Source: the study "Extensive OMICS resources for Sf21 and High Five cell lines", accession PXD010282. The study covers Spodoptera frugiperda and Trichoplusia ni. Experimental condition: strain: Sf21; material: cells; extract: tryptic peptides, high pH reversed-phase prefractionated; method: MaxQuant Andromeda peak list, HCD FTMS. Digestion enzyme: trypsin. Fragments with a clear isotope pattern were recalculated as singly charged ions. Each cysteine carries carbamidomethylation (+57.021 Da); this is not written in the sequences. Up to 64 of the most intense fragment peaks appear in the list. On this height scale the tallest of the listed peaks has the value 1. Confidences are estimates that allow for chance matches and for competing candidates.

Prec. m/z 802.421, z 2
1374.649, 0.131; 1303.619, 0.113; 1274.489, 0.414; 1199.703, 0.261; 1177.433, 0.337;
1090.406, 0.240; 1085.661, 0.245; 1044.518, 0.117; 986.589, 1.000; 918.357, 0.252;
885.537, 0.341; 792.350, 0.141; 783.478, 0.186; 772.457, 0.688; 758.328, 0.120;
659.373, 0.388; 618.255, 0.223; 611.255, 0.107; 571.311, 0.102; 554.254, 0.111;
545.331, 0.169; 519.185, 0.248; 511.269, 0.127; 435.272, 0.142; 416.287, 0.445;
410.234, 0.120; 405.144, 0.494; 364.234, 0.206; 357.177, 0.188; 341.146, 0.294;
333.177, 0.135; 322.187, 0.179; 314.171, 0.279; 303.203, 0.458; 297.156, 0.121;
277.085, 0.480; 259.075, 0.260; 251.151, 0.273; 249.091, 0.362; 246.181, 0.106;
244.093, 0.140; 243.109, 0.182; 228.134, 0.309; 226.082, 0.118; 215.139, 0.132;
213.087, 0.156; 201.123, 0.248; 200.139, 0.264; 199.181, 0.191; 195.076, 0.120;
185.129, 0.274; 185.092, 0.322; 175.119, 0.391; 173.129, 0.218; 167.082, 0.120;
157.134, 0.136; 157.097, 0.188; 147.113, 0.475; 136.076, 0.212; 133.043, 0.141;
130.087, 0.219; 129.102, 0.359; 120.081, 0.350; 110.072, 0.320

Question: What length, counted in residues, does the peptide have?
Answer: It contains 14 residues.

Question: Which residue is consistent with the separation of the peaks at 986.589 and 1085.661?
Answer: Difference 99.072, in line with valine (V) (residue mass 99.068).

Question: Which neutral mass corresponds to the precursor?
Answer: The m/z less the proton mass (1.00728), all multiplied by 2, is 1602.827 Da.

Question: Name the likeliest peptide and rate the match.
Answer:
1) M(ox)EQNVTILNELGVK: 99%

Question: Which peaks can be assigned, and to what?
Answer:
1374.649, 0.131 none; 1303.619, 0.113 none; 1274.489, 0.414 none; 1199.703, 0.261 y11; 1177.433, 0.337 none;
1090.406, 0.240 none; 1085.661, 0.245 y10; 1044.518, 0.117 none; 986.589, 1.000 y9; 918.357, 0.252 none;
885.537, 0.341 y8; 792.350, 0.141 none; 783.478, 0.186 none; 772.457, 0.688 y7; 758.328, 0.120 none;
659.373, 0.388 y6; 618.255, 0.223 b5; 611.255, 0.107 none; 571.311, 0.102 none; 554.254, 0.111 b5-CH4SO;
545.331, 0.169 y5; 519.185, 0.248 b4; 511.269, 0.127 none; 435.272, 0.142 none; 416.287, 0.445 y4;
410.234, 0.120 none; 405.144, 0.494 b3; 364.234, 0.206 none; 357.177, 0.188 int LNE; 341.146, 0.294 b3-CH4SO;
333.177, 0.135 none; 322.187, 0.179 none; 314.171, 0.279 none; 303.203, 0.458 y3; 297.156, 0.121 none;
277.085, 0.480 b2; 259.075, 0.260 b2-H2O; 251.151, 0.273 none; 249.091, 0.362 a2; 246.181, 0.106 y2;
244.093, 0.140 int NE; 243.109, 0.182 int QN; 228.134, 0.309 int LN; 226.082, 0.118 int NE-H2O; 215.139, 0.132 int TI;
213.087, 0.156 b2-CH4SO; 201.123, 0.248 int VT; 200.139, 0.264 int LN-CO; 199.181, 0.191 none; 195.076, 0.120 none;
185.129, 0.274 none; 185.092, 0.322 none; 175.119, 0.391 none; 173.129, 0.218 int VT-CO; 167.082, 0.120 none;
157.134, 0.136 none; 157.097, 0.188 int GV; 147.113, 0.475 y1; 136.076, 0.212 none; 133.043, 0.141 none;
130.087, 0.219 y1-NH3; 129.102, 0.359 y1-H2O; 120.081, 0.350 none; 110.072, 0.320 none

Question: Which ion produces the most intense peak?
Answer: Ion y9 is the peak at m/z 986.589: the last 9 residues (TILNELGVK), charge 1+.

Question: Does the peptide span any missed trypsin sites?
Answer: There are none.